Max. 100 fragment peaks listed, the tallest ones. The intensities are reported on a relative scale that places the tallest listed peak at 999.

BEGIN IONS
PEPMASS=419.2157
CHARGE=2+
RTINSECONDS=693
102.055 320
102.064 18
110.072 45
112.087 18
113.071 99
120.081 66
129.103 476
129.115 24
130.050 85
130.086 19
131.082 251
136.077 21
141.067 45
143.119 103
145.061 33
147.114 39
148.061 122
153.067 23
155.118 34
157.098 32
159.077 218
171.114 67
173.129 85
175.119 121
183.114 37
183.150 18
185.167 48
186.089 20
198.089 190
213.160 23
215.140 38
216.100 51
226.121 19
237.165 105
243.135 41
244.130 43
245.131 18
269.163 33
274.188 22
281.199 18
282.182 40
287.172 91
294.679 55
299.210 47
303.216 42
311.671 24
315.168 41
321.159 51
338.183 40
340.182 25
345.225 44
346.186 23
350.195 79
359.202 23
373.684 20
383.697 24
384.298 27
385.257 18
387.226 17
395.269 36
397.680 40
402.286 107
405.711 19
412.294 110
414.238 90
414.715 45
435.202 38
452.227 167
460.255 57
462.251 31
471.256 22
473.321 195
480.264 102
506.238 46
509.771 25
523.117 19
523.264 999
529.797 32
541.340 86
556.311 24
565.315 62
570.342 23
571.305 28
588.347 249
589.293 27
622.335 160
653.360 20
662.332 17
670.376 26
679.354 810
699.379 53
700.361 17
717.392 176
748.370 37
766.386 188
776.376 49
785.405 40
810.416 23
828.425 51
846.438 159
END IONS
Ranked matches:
* ASGVANYR [99%]
Elemental formula: C35H56N12O12
Monoisotopic mass: 836.4141 Da
Precursor error: +3.3 ppm
Share of listed intensity explained: 54%
Backbone bonds with an ion: 7 of 7
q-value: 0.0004
Marked peaks:
immonium R-NH3	112.09
int GV-CO	129.10
immonium R	129.12
a2	131.08
immonium Y	136.08
b2-H2O	141.07
int VA-CO	143.12
int SG	145.06
int GV	157.10
b2	159.08
int VA	171.11
y1	175.12
int AN	186.09
b3-H2O	198.09
b3	216.10
int SGV-H2O	226.12
int SGV	244.13
a4	287.17
y5²⁺	311.67
b4	315.17
y2-NH3	321.16
y2	338.18
y6²⁺	340.18
y7²⁺	383.70
y3-NH3	435.20
y3	452.23
y4-NH3	506.24
y4	523.26
y5	622.34
y6-NH3	662.33
y6	679.35
y7-H2O	748.37
y7	766.39
Probable second peptide in the scan: KAVLEEDAVRK, charge 3, m/z 419.91; its peaks: y1 147.11, b3 299.21, y2 303.22, y3 402.29, b4 412.29, y4 473.32, b5 541.34, y5 588.35, b6 670.38, y6 717.39, b7 785.41, y7 846.44

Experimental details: The specimen is from Desulfofundulus sp. TPOSR. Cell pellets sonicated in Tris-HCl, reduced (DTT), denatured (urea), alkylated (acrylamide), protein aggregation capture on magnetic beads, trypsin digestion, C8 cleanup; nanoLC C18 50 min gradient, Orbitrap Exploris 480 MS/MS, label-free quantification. Sample details: strain: TPOSR (DSM 110707); genome: GCF_011393055.1; material: cells; treatment: lactate (20 mM) as electron donor; time: mid-exponential phase. The sample was digested using trypsin. Tandem mass spectra were obtained on Orbitrap Exploris 480 by means of HCD fragmentation.